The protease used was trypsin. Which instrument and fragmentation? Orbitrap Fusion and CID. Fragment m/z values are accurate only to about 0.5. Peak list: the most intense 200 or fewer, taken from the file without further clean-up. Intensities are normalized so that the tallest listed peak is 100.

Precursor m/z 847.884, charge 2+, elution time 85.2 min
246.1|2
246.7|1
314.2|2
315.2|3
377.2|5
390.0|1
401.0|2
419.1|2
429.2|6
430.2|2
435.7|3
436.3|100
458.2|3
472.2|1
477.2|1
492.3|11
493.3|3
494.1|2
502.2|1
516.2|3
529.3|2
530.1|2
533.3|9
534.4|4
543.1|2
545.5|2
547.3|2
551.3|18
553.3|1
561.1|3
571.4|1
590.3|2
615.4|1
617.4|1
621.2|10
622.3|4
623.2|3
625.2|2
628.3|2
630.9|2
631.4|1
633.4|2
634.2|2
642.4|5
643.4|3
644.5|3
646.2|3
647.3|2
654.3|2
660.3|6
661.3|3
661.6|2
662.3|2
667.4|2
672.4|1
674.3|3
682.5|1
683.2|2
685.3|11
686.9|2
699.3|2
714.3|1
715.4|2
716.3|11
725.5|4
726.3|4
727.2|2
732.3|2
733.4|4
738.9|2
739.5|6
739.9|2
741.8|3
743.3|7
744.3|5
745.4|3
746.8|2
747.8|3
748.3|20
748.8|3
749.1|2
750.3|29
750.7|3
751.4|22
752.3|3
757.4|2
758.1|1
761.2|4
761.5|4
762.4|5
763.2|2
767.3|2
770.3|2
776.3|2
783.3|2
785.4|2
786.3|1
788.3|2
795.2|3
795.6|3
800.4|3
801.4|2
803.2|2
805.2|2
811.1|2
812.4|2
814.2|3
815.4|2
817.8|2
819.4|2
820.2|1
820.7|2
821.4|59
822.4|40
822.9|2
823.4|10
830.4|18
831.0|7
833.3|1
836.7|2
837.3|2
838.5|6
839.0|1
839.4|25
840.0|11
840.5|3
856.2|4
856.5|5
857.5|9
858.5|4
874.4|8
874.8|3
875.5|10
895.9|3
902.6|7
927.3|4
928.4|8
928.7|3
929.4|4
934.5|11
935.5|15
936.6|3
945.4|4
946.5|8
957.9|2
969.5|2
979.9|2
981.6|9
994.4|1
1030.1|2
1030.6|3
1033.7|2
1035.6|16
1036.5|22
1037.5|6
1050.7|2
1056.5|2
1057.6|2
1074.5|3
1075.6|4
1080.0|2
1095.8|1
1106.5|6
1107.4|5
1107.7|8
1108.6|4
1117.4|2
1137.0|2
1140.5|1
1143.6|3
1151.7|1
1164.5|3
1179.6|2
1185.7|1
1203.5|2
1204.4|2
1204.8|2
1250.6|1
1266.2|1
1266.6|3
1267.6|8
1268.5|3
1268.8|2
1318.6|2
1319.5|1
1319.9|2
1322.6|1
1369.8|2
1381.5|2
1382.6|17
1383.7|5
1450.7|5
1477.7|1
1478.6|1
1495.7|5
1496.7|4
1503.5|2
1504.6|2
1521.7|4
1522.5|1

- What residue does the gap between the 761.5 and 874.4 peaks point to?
  The gap is 112.9, which matches leucine or isoleucine (L/I), residue mass 113.1.

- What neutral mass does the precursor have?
  1693.753 Da, which is the difference m/z − 1.00728 multiplied by 2.

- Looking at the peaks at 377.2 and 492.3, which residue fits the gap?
  Peak-to-peak difference 115.1; matches aspartate (D), residue mass 115.0.

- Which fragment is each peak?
  377.2: y3
492.3: y4
621.2: y5
750.3: y6
821.4: y7
934.5: y8
1035.6: y9
1106.5: y10
1266.6: y11
314.2: b3
429.2: b4
660.3: b6
761.5: b7
874.4: b8
1318.6: b12
732.3: y6-H2O
642.4: b6-H2O
856.5: b8-H2O
857.5: b8-NH3
1056.5: b10-H2O
430.2: b4 isotope
493.3: y4 isotope
622.3: y5 isotope
661.3: b6 isotope
822.4: y7 isotope
858.5: b8-NH3 isotope
1107.4: y10 isotope
1319.5: b12 isotope

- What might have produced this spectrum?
  TVIDC[Carbamidomethyl]ATLAEEDMAR
Assignment confidence: near certain

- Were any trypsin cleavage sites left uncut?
  None.

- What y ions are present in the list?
  y3, y4, y5, y6, y7, y8, y9, y10 and y11.

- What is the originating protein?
  3-hydroxyisobutyrate dehydrogenase (AB1Y20_001910, A0AB34J7C1), residues 94 to 108.